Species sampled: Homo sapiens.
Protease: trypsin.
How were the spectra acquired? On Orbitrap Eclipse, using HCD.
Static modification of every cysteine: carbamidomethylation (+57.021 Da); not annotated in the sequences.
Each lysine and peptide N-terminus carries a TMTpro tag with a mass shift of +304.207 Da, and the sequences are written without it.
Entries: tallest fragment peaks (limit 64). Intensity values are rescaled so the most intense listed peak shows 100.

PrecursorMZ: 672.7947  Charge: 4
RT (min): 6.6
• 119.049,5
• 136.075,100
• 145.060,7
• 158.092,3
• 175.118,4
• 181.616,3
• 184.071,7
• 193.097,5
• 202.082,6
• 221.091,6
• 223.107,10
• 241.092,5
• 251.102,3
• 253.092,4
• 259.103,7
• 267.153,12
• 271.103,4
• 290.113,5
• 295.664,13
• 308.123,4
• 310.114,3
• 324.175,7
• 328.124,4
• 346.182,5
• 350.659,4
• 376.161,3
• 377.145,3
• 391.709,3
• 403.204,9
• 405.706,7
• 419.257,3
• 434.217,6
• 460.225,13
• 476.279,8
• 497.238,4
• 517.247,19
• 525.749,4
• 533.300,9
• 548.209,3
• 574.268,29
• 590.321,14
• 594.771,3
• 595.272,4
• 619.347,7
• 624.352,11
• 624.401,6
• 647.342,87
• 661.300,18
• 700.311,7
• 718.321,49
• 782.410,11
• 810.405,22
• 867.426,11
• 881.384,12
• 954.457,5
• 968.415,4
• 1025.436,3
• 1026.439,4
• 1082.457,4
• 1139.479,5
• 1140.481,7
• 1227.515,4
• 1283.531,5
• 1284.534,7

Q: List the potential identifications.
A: GGGGGGYGSGGSSYGSGGGSYGSGGGGGGGR
Confidence in the match: almost certain

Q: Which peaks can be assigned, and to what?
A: 136.075 immonium Y | 647.342 b6+ | 718.321 y10+ | 574.268 y8+ | 810.405 b7+ | 517.247 y7+ | 661.300 y9+ | 590.321 b5+ | 460.225 y6+ | 881.384 y11+ | 867.426 b8+ | 782.410 a7+ | 223.107 internal SY-CO | 533.300 b4+ | 403.204 y5+ | 476.279 b3+ | 184.071 internal GSG-H2O | 1284.534 y17+ 13C | 145.060 internal GS | 700.311 y10-H2O+ | 259.103 internal GSGG | 619.347 a6+ | 202.082 internal GSG | 221.091 internal GY | 1283.531 y17+ | 346.182 y4+ | 290.113 internal YGS-H2O | 954.457 b9+ | 1139.479 y15+ | 193.097 internal GY-CO | 1082.457 y14+ | 968.415 y12+ | 175.118 y1+ | 350.659 y10-H2O++ | 308.123 internal YGS | 1026.439 y13+ 13C | 251.102 internal SY | 158.092 y1-NH3+ | 1025.436 y13+ | 419.257 b2+